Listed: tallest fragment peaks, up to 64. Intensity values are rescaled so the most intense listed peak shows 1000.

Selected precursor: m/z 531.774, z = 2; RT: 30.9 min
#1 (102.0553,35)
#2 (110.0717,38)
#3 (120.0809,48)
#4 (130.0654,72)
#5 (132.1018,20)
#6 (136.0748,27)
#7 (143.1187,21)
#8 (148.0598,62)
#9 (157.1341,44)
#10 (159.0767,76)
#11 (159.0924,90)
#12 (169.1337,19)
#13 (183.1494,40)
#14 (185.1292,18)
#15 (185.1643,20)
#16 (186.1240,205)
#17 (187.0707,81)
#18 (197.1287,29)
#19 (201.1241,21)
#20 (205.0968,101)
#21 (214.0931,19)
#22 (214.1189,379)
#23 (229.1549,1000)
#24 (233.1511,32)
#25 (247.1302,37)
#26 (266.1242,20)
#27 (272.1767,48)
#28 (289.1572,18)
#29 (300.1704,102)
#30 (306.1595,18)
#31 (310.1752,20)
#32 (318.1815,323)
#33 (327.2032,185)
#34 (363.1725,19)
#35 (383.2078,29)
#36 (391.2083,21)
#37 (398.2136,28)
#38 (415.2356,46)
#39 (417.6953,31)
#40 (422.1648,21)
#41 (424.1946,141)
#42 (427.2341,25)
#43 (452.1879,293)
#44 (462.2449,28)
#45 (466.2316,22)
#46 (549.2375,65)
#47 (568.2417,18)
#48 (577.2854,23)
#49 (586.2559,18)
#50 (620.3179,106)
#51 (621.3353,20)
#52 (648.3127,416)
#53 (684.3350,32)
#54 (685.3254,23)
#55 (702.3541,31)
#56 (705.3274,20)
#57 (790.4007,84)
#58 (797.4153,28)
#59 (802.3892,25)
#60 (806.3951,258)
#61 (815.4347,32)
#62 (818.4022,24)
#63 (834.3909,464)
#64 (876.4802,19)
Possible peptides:
1) DAAGHPVWPI (prob. 98%)
Molecular formula: C50H71N13O13 | Matched intensity: 58% | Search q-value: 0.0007 | From protein: Uncharacterized protein (SAMN02745218_01537, A0A1M4Z857) | Position in protein: 206-215 | Observed mass: 1061.533 Da
Marked peaks:
  110.0717 imm H
  132.1018 y1
  159.0767 a2
  159.0924 imm W
  169.1337 internal-PV-CO
  187.0707 b2
  197.1287 internal-PV
  229.1549 y2
  266.1242 b6-H2O²⁺
  383.2078 internal-PVW
  391.2083 internal-GHPV
  415.2356 y3
  417.6953 b8²⁺
  424.1946 a5
  452.1879 b5
  466.2316 b9²⁺
  549.2375 b6
  620.3179 a7
  648.3127 b7
  806.3951 a8
  834.3909 b8
  876.4802 y8

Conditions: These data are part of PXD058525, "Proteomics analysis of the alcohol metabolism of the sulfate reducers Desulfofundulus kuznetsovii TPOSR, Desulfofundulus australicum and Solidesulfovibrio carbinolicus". The sample: organism: Desulfofundulus kuznetsovii; strain: TPOSR; material: cells; genotype: wild type; treatment: electron donor: butanol; dose: 5 mM; medium: sulfate basal medium with cobalt and vitamin B12; time: mid-exponential phase; setting: 55 °C. The peptides come from proteins digested with trypsin. Data were collected with HCD fragmentation on Orbitrap Exploris 480.